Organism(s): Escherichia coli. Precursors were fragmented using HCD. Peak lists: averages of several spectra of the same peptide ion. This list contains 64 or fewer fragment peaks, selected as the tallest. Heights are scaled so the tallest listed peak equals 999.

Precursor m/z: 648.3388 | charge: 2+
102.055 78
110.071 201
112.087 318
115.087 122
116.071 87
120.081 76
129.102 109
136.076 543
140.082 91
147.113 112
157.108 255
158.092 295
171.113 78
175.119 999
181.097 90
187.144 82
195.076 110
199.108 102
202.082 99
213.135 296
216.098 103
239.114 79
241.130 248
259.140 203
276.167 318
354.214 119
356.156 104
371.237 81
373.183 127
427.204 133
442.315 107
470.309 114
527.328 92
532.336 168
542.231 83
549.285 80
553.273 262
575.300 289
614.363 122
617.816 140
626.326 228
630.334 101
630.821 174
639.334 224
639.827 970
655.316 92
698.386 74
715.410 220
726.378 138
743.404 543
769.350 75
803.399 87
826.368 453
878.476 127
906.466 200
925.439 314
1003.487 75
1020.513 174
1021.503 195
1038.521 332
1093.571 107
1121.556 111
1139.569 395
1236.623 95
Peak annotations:
- E immonium, 102.055
- R-17 immonium, 112.087
- Y immonium, 136.076
- y1-18, 157.108
- y1-17, 158.092
- y1, 175.119
- internal NT, 216.098
- b2-17, 241.130
- y2-17, 259.140
- y2, 276.167
- b3-17, 354.214
- b3, 371.237
- y3-17, 373.183
- a4, 442.315
- b4, 470.309
- b5, 527.328
- y4, 553.273
- b6, 614.363
- precursor-18^2+, 639.334
- precursor-17^2+, 639.827
- a7, 715.410
- b7-17, 726.378
- b7, 743.404
- y6, 769.350
- y7, 826.368
- a8, 878.476
- b8, 906.466
- y8, 925.439
- b9-17, 1003.487
- b9, 1020.513
- y9-17, 1021.503
- y9, 1038.521
- a10, 1093.571
- b10, 1121.556
- y10, 1139.569
Candidate peptides: {"RTLVGSEYNTR": "99%"}
PTMs: none | Calculated mass: 1294.6630 Da | Bonds covered: 10 of 10 | Protein match: Galactokinase (galK, P0A6T3) | Protein positions: 216-226 | Species: Escherichia coli